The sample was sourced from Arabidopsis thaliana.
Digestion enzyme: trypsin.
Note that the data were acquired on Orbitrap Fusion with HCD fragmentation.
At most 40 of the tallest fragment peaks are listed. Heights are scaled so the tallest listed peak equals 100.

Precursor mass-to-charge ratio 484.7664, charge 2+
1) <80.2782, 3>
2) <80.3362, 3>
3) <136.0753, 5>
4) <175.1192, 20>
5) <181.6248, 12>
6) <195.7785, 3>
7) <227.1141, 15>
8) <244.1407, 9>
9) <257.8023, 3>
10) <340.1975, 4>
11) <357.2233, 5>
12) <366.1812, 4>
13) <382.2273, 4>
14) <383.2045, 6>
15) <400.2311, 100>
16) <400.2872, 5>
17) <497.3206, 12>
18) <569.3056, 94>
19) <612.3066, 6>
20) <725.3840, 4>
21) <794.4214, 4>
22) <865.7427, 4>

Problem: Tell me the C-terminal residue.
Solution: R (arginine).

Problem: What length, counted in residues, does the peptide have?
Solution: Its length is 8 residues.

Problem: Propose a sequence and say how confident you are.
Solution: SRIPDPQR, 99%

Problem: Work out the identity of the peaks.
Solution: 175.1192: y1, 400.2311: y3, 612.3066: y5, 725.3840: y6, 244.1407: b2, 357.2233: b3, 569.3056: b5, 794.4214: b7, 383.2045: y3-NH3, 227.1141: b2-NH3, 340.1975: b3-NH3

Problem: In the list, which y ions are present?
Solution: y1, y3, y5 and y6.

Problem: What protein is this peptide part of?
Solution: Phospho-2-dehydro-3-deoxyheptonate aldolase (At1g22410, Q9SK84), residues 216 to 223 (other genes whose proteins hold it: 1).

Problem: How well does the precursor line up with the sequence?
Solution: Calculated m/z 484.7672 implies an error of -1.7 ppm.